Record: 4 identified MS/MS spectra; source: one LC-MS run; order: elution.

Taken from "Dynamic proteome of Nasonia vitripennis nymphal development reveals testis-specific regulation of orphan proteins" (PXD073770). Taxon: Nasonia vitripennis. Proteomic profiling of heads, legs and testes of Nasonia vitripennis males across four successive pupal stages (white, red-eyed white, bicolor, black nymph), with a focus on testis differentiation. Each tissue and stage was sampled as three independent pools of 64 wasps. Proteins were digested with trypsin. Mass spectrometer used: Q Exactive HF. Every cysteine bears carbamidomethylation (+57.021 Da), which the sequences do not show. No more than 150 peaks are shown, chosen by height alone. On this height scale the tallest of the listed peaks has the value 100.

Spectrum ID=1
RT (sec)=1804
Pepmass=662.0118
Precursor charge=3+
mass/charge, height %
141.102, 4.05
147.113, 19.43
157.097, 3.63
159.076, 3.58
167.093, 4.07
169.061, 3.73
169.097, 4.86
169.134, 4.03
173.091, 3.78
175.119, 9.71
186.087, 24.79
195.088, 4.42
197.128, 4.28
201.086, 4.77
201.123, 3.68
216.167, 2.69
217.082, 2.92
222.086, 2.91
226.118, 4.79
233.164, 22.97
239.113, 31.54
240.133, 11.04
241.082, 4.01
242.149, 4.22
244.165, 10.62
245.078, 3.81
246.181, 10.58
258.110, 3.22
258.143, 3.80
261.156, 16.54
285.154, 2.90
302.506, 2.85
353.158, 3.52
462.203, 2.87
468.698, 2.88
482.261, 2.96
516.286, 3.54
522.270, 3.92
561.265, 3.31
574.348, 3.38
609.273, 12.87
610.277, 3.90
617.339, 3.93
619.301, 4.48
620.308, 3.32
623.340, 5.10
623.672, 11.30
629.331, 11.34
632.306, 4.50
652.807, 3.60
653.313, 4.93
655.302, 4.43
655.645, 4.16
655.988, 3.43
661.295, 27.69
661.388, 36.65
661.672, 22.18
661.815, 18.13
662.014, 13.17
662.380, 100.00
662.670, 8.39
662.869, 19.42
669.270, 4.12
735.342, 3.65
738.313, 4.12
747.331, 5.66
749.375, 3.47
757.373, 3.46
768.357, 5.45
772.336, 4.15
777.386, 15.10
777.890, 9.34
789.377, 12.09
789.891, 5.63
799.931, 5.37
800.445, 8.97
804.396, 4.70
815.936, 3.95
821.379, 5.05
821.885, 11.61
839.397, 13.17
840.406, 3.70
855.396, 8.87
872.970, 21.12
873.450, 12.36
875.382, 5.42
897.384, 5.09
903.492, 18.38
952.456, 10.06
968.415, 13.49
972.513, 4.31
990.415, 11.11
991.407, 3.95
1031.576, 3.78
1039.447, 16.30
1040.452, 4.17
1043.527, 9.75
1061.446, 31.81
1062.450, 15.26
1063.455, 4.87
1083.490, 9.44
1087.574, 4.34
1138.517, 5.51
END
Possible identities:
* THNAMNVALKVDDAKEVK with an M+1 precursor: 90%
PTMs: none
Calculated mass: 1982.0255 Da
Explained peaks: y1 = 147.113 | b2 = 239.113 | y2 = 246.181 | internal NVA = 285.154 | b3 = 353.158 | y9^2+ = 516.286 | y5 = 574.348 | b6 = 669.270 | b7 = 768.357 | y7 = 804.396 | y15^2+ = 815.936 | b8-H2O = 821.379 | b8 = 839.397 | b8 isotope = 840.406 | y16^2+ = 872.970 | y8 = 903.492 | b9 = 952.456 | y9 = 1031.576

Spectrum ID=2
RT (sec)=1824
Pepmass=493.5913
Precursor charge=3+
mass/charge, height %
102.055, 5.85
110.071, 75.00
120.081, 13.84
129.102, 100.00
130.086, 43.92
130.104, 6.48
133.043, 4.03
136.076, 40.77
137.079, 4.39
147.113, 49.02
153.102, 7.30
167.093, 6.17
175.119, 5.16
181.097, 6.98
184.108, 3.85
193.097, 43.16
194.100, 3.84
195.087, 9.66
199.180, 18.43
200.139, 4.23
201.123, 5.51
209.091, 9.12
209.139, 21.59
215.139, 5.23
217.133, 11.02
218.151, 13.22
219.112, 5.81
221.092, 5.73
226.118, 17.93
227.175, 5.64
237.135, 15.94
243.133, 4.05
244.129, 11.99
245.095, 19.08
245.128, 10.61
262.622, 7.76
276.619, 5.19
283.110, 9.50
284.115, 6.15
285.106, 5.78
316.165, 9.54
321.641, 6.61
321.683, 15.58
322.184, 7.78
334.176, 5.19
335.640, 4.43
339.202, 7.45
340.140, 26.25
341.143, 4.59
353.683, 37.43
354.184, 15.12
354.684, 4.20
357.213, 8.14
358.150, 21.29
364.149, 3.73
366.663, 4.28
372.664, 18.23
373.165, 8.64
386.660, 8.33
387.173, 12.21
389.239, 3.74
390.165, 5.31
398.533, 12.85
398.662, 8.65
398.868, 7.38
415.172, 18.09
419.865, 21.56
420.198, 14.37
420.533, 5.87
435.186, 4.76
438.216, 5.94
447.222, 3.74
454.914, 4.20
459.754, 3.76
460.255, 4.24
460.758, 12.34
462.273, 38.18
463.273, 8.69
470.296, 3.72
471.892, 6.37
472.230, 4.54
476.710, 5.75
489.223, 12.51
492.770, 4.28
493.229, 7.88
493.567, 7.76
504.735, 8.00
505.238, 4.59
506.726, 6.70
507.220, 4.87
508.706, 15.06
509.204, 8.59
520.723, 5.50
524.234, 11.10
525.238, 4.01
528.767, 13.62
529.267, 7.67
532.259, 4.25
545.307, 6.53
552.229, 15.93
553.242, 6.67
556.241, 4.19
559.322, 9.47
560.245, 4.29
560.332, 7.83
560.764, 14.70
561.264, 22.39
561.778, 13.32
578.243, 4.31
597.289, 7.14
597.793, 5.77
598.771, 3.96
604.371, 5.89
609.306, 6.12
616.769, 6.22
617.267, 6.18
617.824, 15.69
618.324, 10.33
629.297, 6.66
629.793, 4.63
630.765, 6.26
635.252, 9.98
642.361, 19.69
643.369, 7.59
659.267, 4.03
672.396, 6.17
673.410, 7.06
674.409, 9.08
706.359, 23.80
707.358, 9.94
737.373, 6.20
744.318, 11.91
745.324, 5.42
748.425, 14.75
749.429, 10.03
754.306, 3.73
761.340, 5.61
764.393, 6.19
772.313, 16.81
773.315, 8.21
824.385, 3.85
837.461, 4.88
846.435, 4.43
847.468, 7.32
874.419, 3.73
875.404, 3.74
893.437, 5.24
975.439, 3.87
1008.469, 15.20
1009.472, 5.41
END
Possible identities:
* DKLLDECSKLEK with an M+1 precursor: 99%
PTMs: only the fixed ones
Calculated mass: 1476.7494 Da
Explained peaks: imm E = 102.055 | y1-H2O = 129.102 | y1-NH3 = 130.086 | y1-H2O isotope = 130.104 | imm C(cam) = 133.043 | y1 = 147.113 | b2-H2O = 226.118 | b2 = 244.129 | b3-H2O = 339.202 | b3 = 357.213 | y3 = 389.239 | y7-H2O^2+ = 438.216 | y7^2+ = 447.222 | y11^3+ = 454.914 | b4 = 470.296 | y8^2+ = 504.735 | y8^2+ isotope = 505.238 | y5 = 604.371 | y10-NH3^2+ = 609.306 | y10^2+ = 617.824 | y10^2+ isotope = 618.324 | y6 = 764.393 | y7 = 893.437 | y8 = 1008.469 | y8 isotope = 1009.472

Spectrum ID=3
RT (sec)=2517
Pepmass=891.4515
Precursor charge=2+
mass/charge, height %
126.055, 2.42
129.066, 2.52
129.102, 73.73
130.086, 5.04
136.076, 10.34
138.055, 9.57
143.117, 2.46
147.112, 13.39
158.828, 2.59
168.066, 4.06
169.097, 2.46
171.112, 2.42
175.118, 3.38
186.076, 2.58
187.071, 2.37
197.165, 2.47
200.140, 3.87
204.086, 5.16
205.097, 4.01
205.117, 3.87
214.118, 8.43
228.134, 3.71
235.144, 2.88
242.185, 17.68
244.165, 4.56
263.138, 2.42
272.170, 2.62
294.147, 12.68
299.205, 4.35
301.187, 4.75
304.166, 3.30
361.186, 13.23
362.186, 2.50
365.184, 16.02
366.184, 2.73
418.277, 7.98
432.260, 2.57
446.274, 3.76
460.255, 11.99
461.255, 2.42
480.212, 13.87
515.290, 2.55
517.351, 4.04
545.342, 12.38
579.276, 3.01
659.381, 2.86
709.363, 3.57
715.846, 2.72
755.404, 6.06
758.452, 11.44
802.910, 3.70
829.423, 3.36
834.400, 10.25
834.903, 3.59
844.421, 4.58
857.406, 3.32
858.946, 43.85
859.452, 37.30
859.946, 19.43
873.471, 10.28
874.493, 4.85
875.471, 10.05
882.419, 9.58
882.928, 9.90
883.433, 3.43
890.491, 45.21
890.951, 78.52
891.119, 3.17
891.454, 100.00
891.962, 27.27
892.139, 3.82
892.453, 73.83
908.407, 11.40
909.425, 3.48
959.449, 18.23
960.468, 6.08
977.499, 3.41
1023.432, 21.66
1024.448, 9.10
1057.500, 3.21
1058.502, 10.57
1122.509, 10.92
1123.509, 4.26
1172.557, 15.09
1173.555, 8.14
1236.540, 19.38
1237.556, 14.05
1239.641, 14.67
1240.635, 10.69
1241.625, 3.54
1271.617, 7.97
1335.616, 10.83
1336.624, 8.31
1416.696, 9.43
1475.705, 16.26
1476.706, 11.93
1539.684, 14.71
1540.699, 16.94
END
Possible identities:
* LKGFVNVDTNNVDAM(ox)K with an M+1 precursor: 99%
PTMs: oxidation on M15
Calculated mass: 1779.8825 Da
Explained peaks: y1-H2O = 129.102 | y1-NH3 = 130.086 | y1 = 147.112 | b2 = 242.185 | y2 = 294.147 | b3 = 299.205 | y3-CH4SO = 301.187 | internal GFV = 304.166 | internal FVN = 361.186 | internal FVN isotope = 362.186 | y3 = 365.184 | y3 isotope = 366.184 | a4 = 418.277 | internal KGFV = 432.260 | b4 = 446.274 | internal FVNV = 460.255 | internal FVNV isotope = 461.255 | y4 = 480.212 | b5 = 545.342 | y5 = 579.276 | b6 = 659.381 | b7 = 758.452 | y15^2+ = 834.400 | y15^2+ isotope = 834.903 | prec-CH4SO^2+ = 858.946 | prec-CH4SO^2+ isotope = 859.452 | prec-CH4SO^2+ 2nd isotope = 859.946 | b8 = 873.471 | prec-NH3^2+ = 882.419 | prec-NH3^2+ isotope = 882.928 | prec-NH3^2+ 2nd isotope = 883.433 | y8 = 908.407 | y9 = 1023.432 | y10-CH4SO = 1058.502 | y10 = 1122.509 | y10 isotope = 1123.509 | y11 = 1236.540 | y12-CH4SO = 1271.617 | y12 = 1335.616 | y12 isotope = 1336.624 | b13 = 1416.696 | y14-CH4SO = 1475.705 | y14-CH4SO isotope = 1476.706 | y14 = 1539.684 | y14 isotope = 1540.699

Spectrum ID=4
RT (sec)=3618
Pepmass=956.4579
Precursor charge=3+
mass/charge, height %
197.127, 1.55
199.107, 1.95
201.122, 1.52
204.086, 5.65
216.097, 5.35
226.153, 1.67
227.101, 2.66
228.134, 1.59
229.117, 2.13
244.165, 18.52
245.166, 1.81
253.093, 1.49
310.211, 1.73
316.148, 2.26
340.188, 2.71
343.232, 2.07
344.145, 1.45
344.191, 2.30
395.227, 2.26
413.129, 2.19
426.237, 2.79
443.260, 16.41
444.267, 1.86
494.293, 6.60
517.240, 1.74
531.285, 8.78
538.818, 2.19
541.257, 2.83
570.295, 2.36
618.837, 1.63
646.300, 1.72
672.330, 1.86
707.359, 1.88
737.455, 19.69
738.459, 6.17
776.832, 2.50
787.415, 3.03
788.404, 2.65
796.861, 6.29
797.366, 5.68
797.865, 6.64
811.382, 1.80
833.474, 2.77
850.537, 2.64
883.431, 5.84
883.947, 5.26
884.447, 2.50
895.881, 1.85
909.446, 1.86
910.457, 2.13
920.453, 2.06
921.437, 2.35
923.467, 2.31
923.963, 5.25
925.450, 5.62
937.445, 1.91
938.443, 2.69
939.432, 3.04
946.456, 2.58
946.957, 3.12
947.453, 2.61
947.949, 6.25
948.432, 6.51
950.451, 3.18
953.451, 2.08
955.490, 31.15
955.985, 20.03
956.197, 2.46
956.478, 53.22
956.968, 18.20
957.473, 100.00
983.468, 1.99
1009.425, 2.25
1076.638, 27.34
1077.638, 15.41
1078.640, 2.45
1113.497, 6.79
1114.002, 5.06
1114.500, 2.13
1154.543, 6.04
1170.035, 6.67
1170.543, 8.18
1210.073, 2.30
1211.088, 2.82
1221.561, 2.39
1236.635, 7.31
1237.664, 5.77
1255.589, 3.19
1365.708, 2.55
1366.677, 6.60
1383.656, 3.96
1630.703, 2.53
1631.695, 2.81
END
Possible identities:
* SQKVPTNIDCDNEECPELPSPIVPK with an M+1 precursor: 85%
PTMs: only the fixed ones
Calculated mass: 2865.3525 Da
Explained peaks: b2 = 216.097 | y2-H2O = 226.153 | y2 = 244.165 | y2 isotope = 245.166 | internal PIV = 310.211 | internal PEL = 340.188 | y3 = 343.232 | b3 = 344.191 | internal LPSP = 395.227 | b4-NH3 = 426.237 | b4 = 443.260 | b4 isotope = 444.267 | internal PSPIV = 494.293 | y10^2+ = 538.818 | internal PTNID = 541.257 | y11^2+ = 618.837 | y7 = 737.455 | y7 isotope = 738.459 | y8 = 850.537 | b15^2+ = 895.881 | prec-NH3^3+ = 950.451 | y10 = 1076.638 | y10 isotope = 1077.638 | y10 2nd isotope = 1078.640 | y19^2+ = 1113.497 | y19^2+ isotope = 1114.002 | y19^2+ 2nd isotope = 1114.500 | y12 = 1365.708 | b14 = 1630.703 | b14 isotope = 1631.695